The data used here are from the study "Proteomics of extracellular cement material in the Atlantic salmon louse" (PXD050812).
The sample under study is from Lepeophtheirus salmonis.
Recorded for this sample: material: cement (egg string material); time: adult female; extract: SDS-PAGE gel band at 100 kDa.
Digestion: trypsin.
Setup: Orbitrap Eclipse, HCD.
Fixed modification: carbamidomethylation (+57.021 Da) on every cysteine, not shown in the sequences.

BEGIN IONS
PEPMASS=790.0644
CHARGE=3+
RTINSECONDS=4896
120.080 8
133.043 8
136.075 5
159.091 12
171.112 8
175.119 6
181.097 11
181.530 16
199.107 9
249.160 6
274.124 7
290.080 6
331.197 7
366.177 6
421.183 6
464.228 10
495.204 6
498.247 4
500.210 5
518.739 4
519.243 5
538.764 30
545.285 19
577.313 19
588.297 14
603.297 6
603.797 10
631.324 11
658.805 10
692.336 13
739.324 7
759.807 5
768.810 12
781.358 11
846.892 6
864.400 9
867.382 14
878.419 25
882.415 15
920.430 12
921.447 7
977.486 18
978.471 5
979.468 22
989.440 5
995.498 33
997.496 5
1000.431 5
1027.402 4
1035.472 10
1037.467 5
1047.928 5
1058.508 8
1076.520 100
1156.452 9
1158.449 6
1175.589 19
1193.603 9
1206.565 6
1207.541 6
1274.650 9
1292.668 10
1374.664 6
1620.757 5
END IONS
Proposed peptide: ICVDGHVTLPTVPTWDIGMTR
Reliability: 0.99
Runners-up: -
PTMs: only the fixed ones
Elemental formula: C104H166N28O31S2
Calculated monoisotopic mass: 2367.1715 Da
Error: -0.1 ppm
Cleavages seen: 11 of 20
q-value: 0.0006
Residues the ladder does not order: I1-C2, V3-T8, P10-T11, G18-T20
Peak labels: 1076.520 y9, 995.498 b9, 538.764 y9 2+, 878.419 y7, 979.468 y8, 1175.589 y10, 577.313 y5, 977.486 b9-H2O, 882.415 b8, 588.297 y10 2+, 692.336 y6, 159.091 imm W, 181.097 internal-PT-H2O, 1292.668 b12, 464.228 y4, 1274.650 b12-H2O, 199.107 internal-PT, 1193.603 b11, 864.400 b8-H2O, 1058.508 y9-H2O, 171.112 internal-IG, 133.043 imm C(cam), 274.124 b2, 175.119 y1, 500.210 internal-PTWD